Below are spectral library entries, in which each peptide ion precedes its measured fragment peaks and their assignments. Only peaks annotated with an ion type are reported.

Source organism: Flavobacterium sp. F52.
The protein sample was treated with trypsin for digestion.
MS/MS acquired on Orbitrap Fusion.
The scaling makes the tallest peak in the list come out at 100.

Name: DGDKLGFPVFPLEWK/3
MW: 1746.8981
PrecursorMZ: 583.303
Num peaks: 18
333.193 6 y2
336.691 24 y5++
410.224 25 y6++
415.699 13 b8++
451.243 10 y7-NH3++
462.233 10 y3
465.236 4 b9++
508.284 14 y8++
575.318 7 y4
586.281 6 b6
672.369 100 y5
705.357 7 a7
715.336 8 b7-H2O
733.349 84 b7
819.438 65 y6
901.477 4 y7-NH3
918.509 8 y7
929.468 19 b9
ID confidence: near certain, 99%

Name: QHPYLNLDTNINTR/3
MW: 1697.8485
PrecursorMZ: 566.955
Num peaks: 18
377.188 20 b6++
390.210 48 y3
488.251 21 int. PYLN
491.243 20 b8++
503.292 60 y4
526.242 13 b4
533.260 12 b9-NH3++
541.767 16 b9++
617.335 74 y5
639.321 29 b5
708.860 29 y12-NH3++
718.382 100 y6
736.339 27 b6-NH3
753.364 79 b6
815.404 15 y7-H2O
816.380 13 y7-NH3
833.410 100 y7
866.446 20 b7
ID confidence: near certain, 99%